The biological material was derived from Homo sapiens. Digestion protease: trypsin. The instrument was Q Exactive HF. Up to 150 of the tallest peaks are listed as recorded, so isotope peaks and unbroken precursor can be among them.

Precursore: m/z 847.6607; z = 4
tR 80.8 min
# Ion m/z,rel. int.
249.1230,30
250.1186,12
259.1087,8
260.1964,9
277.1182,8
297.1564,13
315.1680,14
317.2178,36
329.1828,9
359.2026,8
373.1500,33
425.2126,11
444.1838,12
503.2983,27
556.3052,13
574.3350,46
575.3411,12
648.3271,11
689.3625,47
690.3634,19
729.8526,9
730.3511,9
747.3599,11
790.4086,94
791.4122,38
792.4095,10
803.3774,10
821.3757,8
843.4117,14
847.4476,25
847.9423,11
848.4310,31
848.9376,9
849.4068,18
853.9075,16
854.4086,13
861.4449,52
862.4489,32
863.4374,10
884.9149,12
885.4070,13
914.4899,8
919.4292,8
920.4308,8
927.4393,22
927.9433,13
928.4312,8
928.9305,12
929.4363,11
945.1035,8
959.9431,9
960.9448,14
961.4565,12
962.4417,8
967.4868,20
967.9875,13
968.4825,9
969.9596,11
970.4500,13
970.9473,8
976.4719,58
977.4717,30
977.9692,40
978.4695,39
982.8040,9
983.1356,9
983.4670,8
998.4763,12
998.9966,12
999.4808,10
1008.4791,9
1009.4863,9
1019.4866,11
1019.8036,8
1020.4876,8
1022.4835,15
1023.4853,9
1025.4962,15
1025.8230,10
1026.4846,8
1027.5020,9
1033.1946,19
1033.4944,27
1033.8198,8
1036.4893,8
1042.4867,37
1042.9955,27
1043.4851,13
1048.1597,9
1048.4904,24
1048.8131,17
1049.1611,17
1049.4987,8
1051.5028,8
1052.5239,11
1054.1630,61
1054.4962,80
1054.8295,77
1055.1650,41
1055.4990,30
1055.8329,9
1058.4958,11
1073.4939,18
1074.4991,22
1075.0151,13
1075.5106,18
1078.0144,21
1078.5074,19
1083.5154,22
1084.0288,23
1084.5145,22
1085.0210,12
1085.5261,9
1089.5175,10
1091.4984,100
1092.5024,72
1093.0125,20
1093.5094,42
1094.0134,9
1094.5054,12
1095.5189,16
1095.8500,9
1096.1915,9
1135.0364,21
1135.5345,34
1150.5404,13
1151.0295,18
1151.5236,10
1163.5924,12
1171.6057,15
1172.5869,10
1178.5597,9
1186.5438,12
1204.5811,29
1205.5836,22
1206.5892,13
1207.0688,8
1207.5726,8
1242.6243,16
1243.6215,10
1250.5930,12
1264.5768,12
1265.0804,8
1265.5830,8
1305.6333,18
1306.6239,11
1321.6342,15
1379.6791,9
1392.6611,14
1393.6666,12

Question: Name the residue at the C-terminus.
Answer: Lysine, K.

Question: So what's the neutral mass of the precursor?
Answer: 3386.614 Da, i.e. (m/z − 1.00728) × 4.

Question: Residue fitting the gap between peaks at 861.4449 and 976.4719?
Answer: The gap is 115.0270, which matches aspartate (D), residue mass 115.0269.

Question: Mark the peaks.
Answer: 260.1964 is y2, 297.1564 is b3-H2O, 315.1680 is b3, 317.2178 is y3, 329.1828 is int(LSQ), 373.1500 is int(DAW), 425.2126 is b4-H2O, 503.2983 is y4, 556.3052 is b5, 574.3350 is y5, 575.3411 is y5 iso1, 689.3625 is y6, 690.3634 is y6 iso1, 790.4086 is y7, 791.4122 is y7 iso1, 792.4095 is y7 iso2, 843.4117 is p-NH3++++, 861.4449 is y8, 862.4489 is y8 iso1, 959.9431 is y17++, 962.4417 is b26+++, 976.4719 is y9, 977.4717 is y9 iso1, 998.4763 is b17++, 1033.4944 is b18-NH3++, 1054.1630 is y28+++, 1054.4962 is y28+++ iso1, 1054.8295 is y28+++ iso2, 1055.1650 is y28+++ iso3, 1073.4939 is y10-H2O, 1074.4991 is y10-H2O iso1, 1075.5106 is y10-H2O iso2, 1083.5154 is b19-H2O++, 1091.4984 is y10, 1092.5024 is y10 iso1, 1093.5094 is y10 iso2, 1094.5054 is y10 iso3, 1204.5811 is y11, 1205.5836 is y11 iso1, 1206.5892 is y11 iso2, 1305.6333 is y12, 1392.6611 is y13, 1393.6666 is y13 iso1

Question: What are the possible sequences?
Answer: NLSQILSDREEIAHNM(ox)QSTLDDATDAWGIK (near certain)